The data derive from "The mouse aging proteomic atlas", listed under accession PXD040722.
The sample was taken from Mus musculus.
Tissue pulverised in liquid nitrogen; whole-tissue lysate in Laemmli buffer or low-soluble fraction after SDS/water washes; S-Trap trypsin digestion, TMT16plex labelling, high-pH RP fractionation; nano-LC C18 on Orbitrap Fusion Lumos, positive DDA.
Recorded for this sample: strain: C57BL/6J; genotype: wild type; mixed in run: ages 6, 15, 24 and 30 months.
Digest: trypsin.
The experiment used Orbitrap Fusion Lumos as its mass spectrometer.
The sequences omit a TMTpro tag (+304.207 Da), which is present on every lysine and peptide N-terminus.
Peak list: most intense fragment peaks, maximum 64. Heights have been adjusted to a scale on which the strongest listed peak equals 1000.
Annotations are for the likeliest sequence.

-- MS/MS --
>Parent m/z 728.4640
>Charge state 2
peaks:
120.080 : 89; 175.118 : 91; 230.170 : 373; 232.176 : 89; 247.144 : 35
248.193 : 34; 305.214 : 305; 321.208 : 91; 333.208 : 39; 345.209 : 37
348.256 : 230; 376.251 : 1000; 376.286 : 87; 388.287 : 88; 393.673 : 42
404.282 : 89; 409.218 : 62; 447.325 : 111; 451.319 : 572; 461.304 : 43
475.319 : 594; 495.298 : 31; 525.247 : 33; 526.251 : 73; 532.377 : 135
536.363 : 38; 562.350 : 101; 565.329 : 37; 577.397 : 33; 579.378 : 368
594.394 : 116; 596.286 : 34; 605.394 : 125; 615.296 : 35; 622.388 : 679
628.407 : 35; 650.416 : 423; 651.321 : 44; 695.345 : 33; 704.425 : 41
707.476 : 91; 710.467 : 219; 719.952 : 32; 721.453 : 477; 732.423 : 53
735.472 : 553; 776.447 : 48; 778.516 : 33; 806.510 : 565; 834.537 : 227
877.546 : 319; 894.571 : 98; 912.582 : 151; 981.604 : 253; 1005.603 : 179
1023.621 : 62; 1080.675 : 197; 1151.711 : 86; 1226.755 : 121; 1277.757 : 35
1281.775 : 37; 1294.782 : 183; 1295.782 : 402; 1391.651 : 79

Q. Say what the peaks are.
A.
m/z 120.08: imm(F)
m/z 247.14: internal-VF
m/z 305.21: tag ion
m/z 348.26: a1
m/z 376.25: b1
m/z 447.33: a2
m/z 451.32: y1
m/z 475.32: b2
m/z 562.35: y2-NH3
m/z 579.38: y2
m/z 594.39: a3
m/z 622.39: b3
m/z 650.42: y3
m/z 704.43: y4-NH3
m/z 707.48: a4
m/z 719.95: precursor-NH3 2+
m/z 721.45: y4
m/z 735.47: b4
m/z 778.52: a5
m/z 806.51: b5
m/z 834.54: y5
m/z 877.55: b6
m/z 981.60: y6
m/z 1005.60: b7
m/z 1080.68: y7

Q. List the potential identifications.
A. AVFLAAQK (99%)

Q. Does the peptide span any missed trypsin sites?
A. No missed cleavages.

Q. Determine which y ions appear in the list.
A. y1, y2, y3, y4, y5, y6 and y7.

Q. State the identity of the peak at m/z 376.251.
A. At m/z 376.251 the ion is b1, which denotes the first residue (A), charge 1+.

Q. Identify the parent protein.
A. Large ribosomal subunit protein uL11m (Mrpl11, Q9CQF0), residues 172 to 179.